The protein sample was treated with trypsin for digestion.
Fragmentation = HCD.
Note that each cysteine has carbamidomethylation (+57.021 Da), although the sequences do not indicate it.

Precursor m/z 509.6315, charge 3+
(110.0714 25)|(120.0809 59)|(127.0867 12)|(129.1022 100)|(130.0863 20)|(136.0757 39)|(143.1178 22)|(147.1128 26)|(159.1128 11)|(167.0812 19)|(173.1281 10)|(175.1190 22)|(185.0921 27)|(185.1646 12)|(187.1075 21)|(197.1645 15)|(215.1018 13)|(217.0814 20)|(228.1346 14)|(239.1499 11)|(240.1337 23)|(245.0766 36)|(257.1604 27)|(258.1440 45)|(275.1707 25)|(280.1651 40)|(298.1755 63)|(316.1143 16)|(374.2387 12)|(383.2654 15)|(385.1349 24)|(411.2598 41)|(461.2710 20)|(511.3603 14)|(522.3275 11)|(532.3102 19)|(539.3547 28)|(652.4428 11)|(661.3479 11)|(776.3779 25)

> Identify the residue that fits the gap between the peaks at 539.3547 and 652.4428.
Measured gap 113.0881 versus residue mass 113.0841: a match to leucine or isoleucine (L/I).

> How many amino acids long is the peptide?
It has 14 residues.

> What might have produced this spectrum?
{"KLPSILVDEASVQK": 0.99}

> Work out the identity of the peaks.
* 129.1022 = y1-H2O
* 130.0863 = y1-NH3
* 147.1128 = y1
* 257.1604 = y2-H2O
* 258.1440 = y2-NH3
* 275.1707 = y2
* 280.1651 = int(LPS-H2O)
* 298.1755 = int(LPS)
* 316.1143 = int(DEA)
* 374.2387 = y3
* 411.2598 = int(LPSI)
* 461.2710 = y4
* 511.3603 = a5
* 522.3275 = b5-NH3
* 532.3102 = y5
* 539.3547 = b5
* 652.4428 = b6
* 661.3479 = y6
* 776.3779 = y7

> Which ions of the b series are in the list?
b5 and b6.

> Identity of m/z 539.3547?
You are looking at b5 at m/z 539.3547, which corresponds to the first 5 residues (KLPSI), charge 1+.

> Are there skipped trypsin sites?
1 in total, after K1.